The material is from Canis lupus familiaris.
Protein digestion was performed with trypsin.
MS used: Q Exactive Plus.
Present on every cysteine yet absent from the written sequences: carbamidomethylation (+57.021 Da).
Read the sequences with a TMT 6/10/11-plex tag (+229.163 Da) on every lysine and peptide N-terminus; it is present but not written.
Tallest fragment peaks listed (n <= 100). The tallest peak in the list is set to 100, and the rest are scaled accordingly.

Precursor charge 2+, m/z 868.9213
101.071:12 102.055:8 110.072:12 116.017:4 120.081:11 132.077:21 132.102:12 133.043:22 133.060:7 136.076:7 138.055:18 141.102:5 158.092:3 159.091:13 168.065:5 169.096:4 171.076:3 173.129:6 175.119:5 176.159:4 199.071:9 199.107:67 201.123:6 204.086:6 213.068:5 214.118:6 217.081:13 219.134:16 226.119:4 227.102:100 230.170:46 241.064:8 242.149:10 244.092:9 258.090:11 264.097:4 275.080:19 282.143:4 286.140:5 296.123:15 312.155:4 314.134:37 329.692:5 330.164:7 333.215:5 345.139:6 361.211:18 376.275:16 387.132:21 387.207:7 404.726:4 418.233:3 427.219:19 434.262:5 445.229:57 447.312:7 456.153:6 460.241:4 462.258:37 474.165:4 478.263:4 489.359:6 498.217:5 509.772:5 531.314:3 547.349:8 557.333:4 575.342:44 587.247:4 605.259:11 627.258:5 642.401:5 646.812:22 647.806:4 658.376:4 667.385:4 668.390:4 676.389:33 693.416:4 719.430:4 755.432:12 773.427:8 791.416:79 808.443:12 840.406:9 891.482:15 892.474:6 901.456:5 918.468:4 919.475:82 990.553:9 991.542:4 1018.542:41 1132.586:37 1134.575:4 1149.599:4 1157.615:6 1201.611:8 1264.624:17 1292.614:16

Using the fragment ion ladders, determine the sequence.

The uncharged mass of the precursor at m/z 868.9213 (2+) is 1735.828 Da.

y ions, from the C-terminus, starting at water plus a proton (19.018):
y1 132.102: +113.084 = L/I
y2 219.134: +87.032 = S
y4 445.229: +226.095 = a gap, perhaps E + P
y5 605.259: +160.030 = C(+57.02)
Going from the last y ion to the whole peptide (MH+): 1131.58 = a gap of unknown composition

b ladder, starting at 1.007 for a proton, read from the N-terminus:
b1 361.211: +360.204 = M with the terminal +229.16
b2 462.258: +101.047 = T
b3 575.342: +113.084 = L/I
b4 676.389: +101.047 = T
b5 791.416: +115.027 = D
b6 919.475: +128.059 = Q
b7 1018.542: +99.067 = V
b8 1132.586: +114.044 = N
b9 1292.614: +160.028 = C(+57.02)

From these steps alone: MTLTDQVNC[gap 226.095]SL. Leu and Ile weigh the same, so both are written L.

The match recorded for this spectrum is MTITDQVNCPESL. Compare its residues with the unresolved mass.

PE accounts for the 226.095 gap (calc. 226.095).
Whole peptide: calculated 1735.832 Da, measured 1735.828.

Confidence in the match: 99%
Annotated peaks: 132.102 y1+, 219.134 y2+, 445.229 y4+, 605.259 y5+, 361.211 b1+, 462.258 b2+, 575.342 b3+, 676.389 b4+, 791.416 b5+, 919.475 b6+, 1018.542 b7+, 1132.586 b8+, 1292.614 b9+, 201.123 y2-H2O+, 330.164 y3-H2O+, 427.219 y4-H2O+, 587.247 y5-H2O+, 557.333 b3-H2O+, 658.376 b4-H2O+, 901.456 b6-H2O+, 333.215 a1+, 434.262 a2+, 547.349 a3+, 891.482 a6+, 990.553 a7+, 1264.624 a9+, 296.123 internal PES-H2O, 314.134 internal PES, 345.139 internal TDQ, 387.132 internal CPE, 474.165 internal CPES, 101.071 imm(Q), 102.055 imm(E), 133.043 imm(C(cam)), 230.170 intact tag